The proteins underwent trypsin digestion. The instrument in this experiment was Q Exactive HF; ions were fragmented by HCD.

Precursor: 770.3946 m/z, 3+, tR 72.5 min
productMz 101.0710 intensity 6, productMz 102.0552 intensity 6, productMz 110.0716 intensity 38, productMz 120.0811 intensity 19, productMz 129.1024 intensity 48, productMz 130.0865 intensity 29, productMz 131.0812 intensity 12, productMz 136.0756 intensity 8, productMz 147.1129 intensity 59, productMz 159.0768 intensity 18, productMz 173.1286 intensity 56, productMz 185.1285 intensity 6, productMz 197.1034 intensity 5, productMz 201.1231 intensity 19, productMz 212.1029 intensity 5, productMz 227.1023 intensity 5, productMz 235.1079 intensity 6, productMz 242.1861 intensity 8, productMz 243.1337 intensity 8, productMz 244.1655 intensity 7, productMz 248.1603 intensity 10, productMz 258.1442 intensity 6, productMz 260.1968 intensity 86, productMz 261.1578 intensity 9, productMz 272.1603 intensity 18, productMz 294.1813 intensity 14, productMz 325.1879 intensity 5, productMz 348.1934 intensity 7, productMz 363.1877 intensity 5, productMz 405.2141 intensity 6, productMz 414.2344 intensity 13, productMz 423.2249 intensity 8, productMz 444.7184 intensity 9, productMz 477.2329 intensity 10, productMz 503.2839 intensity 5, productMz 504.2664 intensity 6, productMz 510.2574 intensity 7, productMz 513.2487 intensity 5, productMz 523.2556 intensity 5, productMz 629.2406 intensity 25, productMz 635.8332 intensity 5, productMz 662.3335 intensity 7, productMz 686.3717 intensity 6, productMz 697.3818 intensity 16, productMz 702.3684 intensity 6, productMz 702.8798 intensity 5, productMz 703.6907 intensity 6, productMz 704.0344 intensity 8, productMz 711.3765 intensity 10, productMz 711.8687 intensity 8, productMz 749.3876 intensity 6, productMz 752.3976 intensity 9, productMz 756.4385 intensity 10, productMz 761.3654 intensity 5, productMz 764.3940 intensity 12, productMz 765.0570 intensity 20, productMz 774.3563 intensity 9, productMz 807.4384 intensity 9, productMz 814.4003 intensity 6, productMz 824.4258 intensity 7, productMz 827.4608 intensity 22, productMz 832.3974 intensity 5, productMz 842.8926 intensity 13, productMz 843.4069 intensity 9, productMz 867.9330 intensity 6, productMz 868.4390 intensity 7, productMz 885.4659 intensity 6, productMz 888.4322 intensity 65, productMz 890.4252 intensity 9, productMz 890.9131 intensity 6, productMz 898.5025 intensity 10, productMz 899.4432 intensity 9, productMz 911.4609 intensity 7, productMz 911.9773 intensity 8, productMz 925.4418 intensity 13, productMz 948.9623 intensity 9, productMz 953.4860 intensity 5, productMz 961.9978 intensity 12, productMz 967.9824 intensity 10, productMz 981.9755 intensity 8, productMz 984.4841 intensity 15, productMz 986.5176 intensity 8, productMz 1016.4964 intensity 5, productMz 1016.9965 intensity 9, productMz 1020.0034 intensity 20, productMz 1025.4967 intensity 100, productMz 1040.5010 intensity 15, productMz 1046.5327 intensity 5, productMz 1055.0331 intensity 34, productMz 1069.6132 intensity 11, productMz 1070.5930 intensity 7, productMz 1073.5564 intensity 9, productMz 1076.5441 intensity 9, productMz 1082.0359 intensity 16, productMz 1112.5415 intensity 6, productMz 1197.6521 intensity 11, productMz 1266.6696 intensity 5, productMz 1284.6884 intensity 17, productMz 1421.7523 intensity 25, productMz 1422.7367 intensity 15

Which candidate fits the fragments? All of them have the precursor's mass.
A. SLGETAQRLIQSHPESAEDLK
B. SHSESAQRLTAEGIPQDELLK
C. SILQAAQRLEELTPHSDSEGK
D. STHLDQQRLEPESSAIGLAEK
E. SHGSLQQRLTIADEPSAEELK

A, namely SLGETAQRLIQSHPESAEDLK.

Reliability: 99%
Annotated peaks: Q immonium = 101.0710 | E immonium = 102.0552 | H immonium = 110.0716 | y(1)-18 = 129.1024 | y(1)-17 = 130.0865 | int. SA-28 = 131.0812 | y(1) = 147.1129 | int. SA = 159.0768 | a(2) = 173.1286 | b(2) = 201.1231 | int. PE = 227.1023 | y(2)-18 = 242.1861 | b(3) = 258.1442 | y(2) = 260.1968 | y(8)^2 = 444.7184 | y(4) = 504.2664 | y(9)^2 = 513.2487 | int. PESAED = 629.2406 | y(6) = 662.3335 | b(13)-18^2 = 702.3684 | y(19)^3 = 703.6907 | b(13)^2 = 711.3765 | parent-18^3 = 764.3940 | y(7)-17 = 774.3563 | b(15)^2 = 824.4258 | b(16)^2 = 867.9330 | b(16)^2 iso1 = 868.4390 | y(8) = 888.4322 | y(17)-17^2 = 953.4860 | y(17)^2 = 961.9978 | b(18)^2 = 967.9824 | b(19)-18^2 = 1016.4964 | b(19)-18^2 iso1 = 1016.9965 | y(9) = 1025.4967 | y(19)^2 = 1055.0331 | b(20)^2 = 1082.0359 | b(11) = 1197.6521 | b(12)-18 = 1266.6696 | b(12) = 1284.6884 | b(13) = 1421.7523